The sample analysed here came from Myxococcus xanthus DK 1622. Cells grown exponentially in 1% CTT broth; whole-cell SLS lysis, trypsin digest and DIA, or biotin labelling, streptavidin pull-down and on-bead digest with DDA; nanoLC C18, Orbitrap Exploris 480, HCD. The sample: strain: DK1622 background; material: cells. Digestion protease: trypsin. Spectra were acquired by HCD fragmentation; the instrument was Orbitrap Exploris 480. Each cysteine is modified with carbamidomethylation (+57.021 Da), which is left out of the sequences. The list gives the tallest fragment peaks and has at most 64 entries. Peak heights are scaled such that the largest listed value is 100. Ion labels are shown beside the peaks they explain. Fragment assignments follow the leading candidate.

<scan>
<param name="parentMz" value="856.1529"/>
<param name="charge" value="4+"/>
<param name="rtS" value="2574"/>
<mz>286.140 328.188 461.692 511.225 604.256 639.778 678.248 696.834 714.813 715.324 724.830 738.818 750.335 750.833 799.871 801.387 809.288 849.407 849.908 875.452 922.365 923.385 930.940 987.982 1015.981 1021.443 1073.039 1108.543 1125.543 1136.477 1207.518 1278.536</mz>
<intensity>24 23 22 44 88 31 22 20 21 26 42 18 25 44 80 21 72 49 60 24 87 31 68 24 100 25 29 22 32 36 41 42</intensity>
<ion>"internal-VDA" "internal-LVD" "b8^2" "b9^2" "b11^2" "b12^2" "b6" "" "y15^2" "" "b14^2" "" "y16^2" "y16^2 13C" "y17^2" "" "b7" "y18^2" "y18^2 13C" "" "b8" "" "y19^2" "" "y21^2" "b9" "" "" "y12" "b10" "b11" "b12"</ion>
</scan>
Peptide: [-17.0265]-QHNEDAMLVDAALGLYVVADGMGGHAAGEVASNR (good, 90%)
Calculated monoisotopic mass: 3420.5827 Da; Mass error: -0.1 ppm; Bonds covered: 15 of 33; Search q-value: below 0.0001; Taxon: Myxococcus xanthus; Residues whose order the peaks leave open: Q1-A6, D20-M22, G23-R34